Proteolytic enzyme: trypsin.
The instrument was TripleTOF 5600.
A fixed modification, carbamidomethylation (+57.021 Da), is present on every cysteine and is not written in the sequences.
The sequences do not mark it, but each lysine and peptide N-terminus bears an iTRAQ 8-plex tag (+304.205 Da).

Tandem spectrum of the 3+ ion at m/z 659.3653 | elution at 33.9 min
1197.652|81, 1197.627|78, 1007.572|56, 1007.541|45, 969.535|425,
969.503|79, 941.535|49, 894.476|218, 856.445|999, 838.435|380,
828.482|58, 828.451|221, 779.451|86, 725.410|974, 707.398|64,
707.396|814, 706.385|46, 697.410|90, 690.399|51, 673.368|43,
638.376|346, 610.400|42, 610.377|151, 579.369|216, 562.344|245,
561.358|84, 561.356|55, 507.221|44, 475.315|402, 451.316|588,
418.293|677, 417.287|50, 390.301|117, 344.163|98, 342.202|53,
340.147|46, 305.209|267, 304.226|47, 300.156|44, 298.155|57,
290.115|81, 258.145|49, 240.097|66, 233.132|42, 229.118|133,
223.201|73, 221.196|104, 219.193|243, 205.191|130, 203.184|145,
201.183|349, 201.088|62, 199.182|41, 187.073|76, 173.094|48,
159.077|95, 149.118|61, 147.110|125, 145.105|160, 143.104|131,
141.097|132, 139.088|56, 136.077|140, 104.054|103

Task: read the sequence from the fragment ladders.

In neutral form, the 3+ precursor at m/z 659.3653 has a mass of 1975.074 Da.

y ladder, starting at 19.018 for water plus a proton, read from the C-terminus:
y1 451.316: +432.298 = K(+304.21)
y2 579.369: +128.053 = Q
y4 779.451: +200.082 = a gap that fits A + E (order open)
y5 894.476: +115.025 = D
y6 1007.572: +113.096 = L/I
From the last y ion up to MH+: 968.51 = an unresolved gap

With a proton (1.007) as the starting point, the b ladder from the N-terminus reads:
b1 418.293: +417.286 = L/I with the terminal +304.21
b2 475.315: +57.022 = G
b3 638.376: +163.061 = Y
b4 725.410: +87.034 = S
b5 856.445: +131.035 = M
b6 969.535: +113.090 = L/I
b8 1197.652: +228.117 = a gap that fits D + L/I, or E + V (order open)

Together the steps give LGYSMLLD{200.082}QK, with each open stretch written as its mass. I and L are not distinguished.

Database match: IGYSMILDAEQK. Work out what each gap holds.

The gap of 200.082 is AE, calculated 200.080.
The peptide's calculated mass is 1975.091 Da.

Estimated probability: 99%
Labelled peaks:
- y1 +K, 451.316
- y2 +Q, 579.369
- y4 +AE, 779.451
- y5 +D, 894.476
- y6 +L, 1007.572
- b1 +I, 418.293
- b2 +G, 475.315
- b3 +Y, 638.376
- b4 +S, 725.410
- b5 +M, 856.445
- b6 +I, 969.535
- b8 +LD, 1197.652
- y2-17, 562.344
- y3-18, 690.399
- b4-18, 707.398
- b5-18, 838.435
- a1, 390.301
- a3, 610.377
- a4, 697.410
- a5, 828.451
- a6, 941.535
- AE internal, 201.088
- LD internal, 229.118
- ILD internal, 342.202
- immonium M, 104.054
- immonium Y, 136.077
- intact tag, 305.209